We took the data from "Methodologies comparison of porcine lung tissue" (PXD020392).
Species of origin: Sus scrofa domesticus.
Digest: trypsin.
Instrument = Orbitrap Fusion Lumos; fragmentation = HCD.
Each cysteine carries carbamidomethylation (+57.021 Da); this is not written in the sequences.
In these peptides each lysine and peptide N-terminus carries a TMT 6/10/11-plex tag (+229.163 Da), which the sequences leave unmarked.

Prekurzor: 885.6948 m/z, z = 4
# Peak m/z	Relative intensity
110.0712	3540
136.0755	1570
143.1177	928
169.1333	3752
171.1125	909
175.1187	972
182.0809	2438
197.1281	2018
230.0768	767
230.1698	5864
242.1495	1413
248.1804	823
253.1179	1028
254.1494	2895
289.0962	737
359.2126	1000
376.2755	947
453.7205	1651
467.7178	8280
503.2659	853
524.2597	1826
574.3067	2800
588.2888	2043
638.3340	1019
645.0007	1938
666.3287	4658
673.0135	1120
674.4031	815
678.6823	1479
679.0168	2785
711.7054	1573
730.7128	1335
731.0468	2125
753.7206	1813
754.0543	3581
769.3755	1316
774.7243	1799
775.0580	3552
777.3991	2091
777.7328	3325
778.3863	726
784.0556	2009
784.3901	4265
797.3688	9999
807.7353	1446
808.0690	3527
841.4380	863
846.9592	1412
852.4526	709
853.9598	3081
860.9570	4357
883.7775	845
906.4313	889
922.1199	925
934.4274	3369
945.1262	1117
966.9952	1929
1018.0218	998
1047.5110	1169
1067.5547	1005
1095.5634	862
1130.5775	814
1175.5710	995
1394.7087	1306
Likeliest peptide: ESGYMHIQSTKPDTVGCALNDSPVGLAAY
How sure: very strong
Other contenders: nothing close
Formula: C148[13C]8H245N37[15N]2O50S2
Calculated monoisotopic mass: 3538.7478 Da
Error: +0.6 ppm
Matched intensity: 74%
Bonds covered: 16 of 28
Termini: one end was not made by the enzyme
Residues whose order the peaks leave open: S2-G3, S9-K11, P12-D13, L19-A27
Ion assignments: 182.0809 (y1) | 253.1179 (y2) | 359.2126 (b1) | 503.2659 (b3) | 666.3287 (b4) | 797.3688 (b5) | 934.4274 (b6) | 467.7178 (b6++) | 1047.5110 (b7) | 524.2597 (b7++) | 1175.5710 (b8) | 588.2888 (b8++) | 860.9570 (b11++) | 574.3067 (b11+++) | 966.9952 (b13++) | 645.0007 (b13+++) | 678.6823 (b14+++) | 711.7054 (b15+++) | 1095.5634 (b16++) | 730.7128 (b16+++) | 784.0556 (b17+++) | 807.7353 (b18+++) | 1130.5775 (y20-H2O++) | 638.3340 (a4) | 769.3755 (a5) | 906.4313 (a6) | 143.1177 (internal-GL-CO) | 169.1333 (internal-PV-CO) | 171.1125 (internal-GL) | 197.1281 (internal-PV) | 230.0768 (internal-ND) | 242.1495 (internal-IQ) | 254.1494 (internal-PVG) | 289.0962 (internal-GCA) | 674.4031 (internal-QSTK) | 110.0712 (immonium H) | 136.0755 (immonium Y) | 230.1698 (tag ion) | 679.0168 (b14+++ iso1) | 731.0468 (b16+++ iso1) | 784.3901 (b17+++ iso1) | 808.0690 (b18+++ iso1)